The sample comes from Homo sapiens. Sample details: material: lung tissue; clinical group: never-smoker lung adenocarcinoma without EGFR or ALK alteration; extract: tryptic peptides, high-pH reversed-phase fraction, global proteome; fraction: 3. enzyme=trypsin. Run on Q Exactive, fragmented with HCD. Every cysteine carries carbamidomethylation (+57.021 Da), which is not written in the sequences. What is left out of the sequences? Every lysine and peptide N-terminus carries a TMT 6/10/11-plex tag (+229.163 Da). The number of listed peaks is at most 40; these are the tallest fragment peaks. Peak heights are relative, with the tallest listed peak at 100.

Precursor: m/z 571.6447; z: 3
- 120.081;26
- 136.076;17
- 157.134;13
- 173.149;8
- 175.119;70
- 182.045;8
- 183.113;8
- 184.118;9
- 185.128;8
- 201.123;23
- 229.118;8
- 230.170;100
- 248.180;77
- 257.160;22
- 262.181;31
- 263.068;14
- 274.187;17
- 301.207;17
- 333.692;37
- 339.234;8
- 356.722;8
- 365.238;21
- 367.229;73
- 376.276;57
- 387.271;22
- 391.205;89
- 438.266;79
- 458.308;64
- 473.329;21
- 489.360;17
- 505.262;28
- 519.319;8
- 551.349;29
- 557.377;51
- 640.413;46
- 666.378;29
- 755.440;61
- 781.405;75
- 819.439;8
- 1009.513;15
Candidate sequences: {"HALDDLDM(+15.99)VAIVR": 0.99}
Molecular formula: C71[13C]4H126N19[15N]O23S | Calculated mass: 1711.9130 Da | Share of listed intensity explained: 76% | Bonds covered: 12 of 12 | Protein's organism: Homo sapiens | Cleavage: one end was not made by the enzyme
Fragment matches: 157.134 -> int(AL-CO), 175.119 -> y1, 184.118 -> b1++, 185.128 -> int(AL), 201.123 -> int(LD-CO), 229.118 -> int(LD), 230.170 -> intact tag, 257.160 -> y2-NH3, 263.068 -> int(DM(+15.99)), 274.187 -> y2, 333.692 -> b4++, 339.234 -> a1, 367.229 -> b1, 387.271 -> y3, 391.205 -> b5++, 438.266 -> b2, 458.308 -> y4, 505.262 -> b7++, 551.349 -> b3, 557.377 -> y5, 640.413 -> y6-CH4SO, 666.378 -> b4, 755.440 -> y7-CH4SO, 781.405 -> b5, 819.439 -> y7, 1009.513 -> b7